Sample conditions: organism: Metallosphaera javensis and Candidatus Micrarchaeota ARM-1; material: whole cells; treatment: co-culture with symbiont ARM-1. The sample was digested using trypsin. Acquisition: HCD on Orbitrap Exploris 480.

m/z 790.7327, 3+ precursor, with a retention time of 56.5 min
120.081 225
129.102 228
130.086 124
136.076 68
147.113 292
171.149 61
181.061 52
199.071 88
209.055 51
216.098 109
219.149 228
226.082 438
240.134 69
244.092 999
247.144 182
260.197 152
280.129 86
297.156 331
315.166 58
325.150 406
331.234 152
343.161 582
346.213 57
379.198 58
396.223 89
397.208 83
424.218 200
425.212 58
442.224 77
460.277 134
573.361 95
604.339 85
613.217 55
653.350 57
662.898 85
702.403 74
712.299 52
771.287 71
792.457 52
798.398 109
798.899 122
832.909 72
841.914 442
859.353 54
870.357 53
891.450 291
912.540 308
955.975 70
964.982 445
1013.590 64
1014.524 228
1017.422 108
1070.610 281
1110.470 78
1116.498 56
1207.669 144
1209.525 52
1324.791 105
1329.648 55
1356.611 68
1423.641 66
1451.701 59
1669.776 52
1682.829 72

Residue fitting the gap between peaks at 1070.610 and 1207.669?
Spacing 137.059 -> histidine (H), residue mass 137.059.

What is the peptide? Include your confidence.
1. ENVVFVSGSDEHGTPIEIEAIK 99%

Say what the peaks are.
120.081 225 immonium F
129.102 228 y1-H2O
130.086 124 y1-NH3
136.076 68 unassigned
147.113 292 y1
171.149 61 unassigned
181.061 52 unassigned
199.071 88 unassigned
209.055 51 unassigned
216.098 109 a2
219.149 228 internal VF-CO
226.082 438 b2-H2O
240.134 69 unassigned
244.092 999 b2
247.144 182 internal VF
260.197 152 y2
280.129 86 unassigned
297.156 331 unassigned
315.166 58 a3
325.150 406 b3-H2O
331.234 152 y3
343.161 582 b3
346.213 57 internal VVF
379.198 58 unassigned
396.223 89 unassigned
397.208 83 unassigned
424.218 200 b4-H2O
425.212 58 unassigned
442.224 77 unassigned
460.277 134 y4
573.361 95 y5
604.339 85 y11 2+
613.217 55 unassigned
653.350 57 internal PIEIEA
662.898 85 unassigned
702.403 74 y6
712.299 52 unassigned
771.287 71 unassigned
792.457 52 unassigned
798.398 109 y15 2+
798.899 122 y15 2+ M+1
832.909 72 y16-H2O 2+
841.914 442 y16 2+
859.353 54 unassigned
870.357 53 unassigned
891.450 291 y17 2+
912.540 308 y8
955.975 70 unassigned
964.982 445 y18 2+
1013.590 64 y9
1014.524 228 y19 2+
1017.422 108 unassigned
1070.610 281 y10
1110.470 78 unassigned
1116.498 56 unassigned
1207.669 144 y11
1209.525 52 unassigned
1324.791 105 unassigned
1329.648 55 unassigned
1356.611 68 unassigned
1423.641 66 unassigned
1451.701 59 unassigned
1669.776 52 unassigned
1682.829 72 y16